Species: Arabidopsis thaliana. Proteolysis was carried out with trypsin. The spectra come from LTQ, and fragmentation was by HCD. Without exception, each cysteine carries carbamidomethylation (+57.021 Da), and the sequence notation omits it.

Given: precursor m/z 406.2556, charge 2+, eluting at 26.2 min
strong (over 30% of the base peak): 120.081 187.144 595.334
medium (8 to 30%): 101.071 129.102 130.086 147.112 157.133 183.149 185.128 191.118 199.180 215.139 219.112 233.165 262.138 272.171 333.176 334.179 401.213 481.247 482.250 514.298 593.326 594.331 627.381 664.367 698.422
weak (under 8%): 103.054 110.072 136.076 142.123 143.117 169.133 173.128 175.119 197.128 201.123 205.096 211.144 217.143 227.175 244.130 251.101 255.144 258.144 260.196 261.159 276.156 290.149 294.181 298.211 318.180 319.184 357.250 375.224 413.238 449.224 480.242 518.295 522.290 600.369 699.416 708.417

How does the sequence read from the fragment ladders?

Precursor m/z 406.2556, charge 2+, neutral mass 810.497 Da.

y series, C-terminal end first, starting from the mass of water plus a proton (19.018):
y1 175.119: +156.101 = R
y2 272.171: +97.052 = P
y3 401.213: +129.042 = E
y4 514.298: +113.085 = L/I
y5 627.381: +113.083 = L/I
y6 698.422: +71.041 = A
Gap from the last y ion to MH+: 113.08 = L/I

Take a proton (1.007) as the start and read the b series from the N-terminus:
b2 185.128: +184.121 = a gap that fits A + L/I (order open)
b3 298.211: +113.083 = L/I

The matched sequence, LALIEPR, has a theoretical mass of 810.496 Da. The steps do not tell L from I, so the letters chosen there are not shown by the ladders.

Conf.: confident
Matched peaks: {"157.13": "a2", "175.12": "y1", "185.13": "b2", "255.14": "y2-NH3", "272.17": "y2", "298.21": "b3", "401.21": "y3", "514.30": "y4", "627.38": "y5", "698.42": "y6"}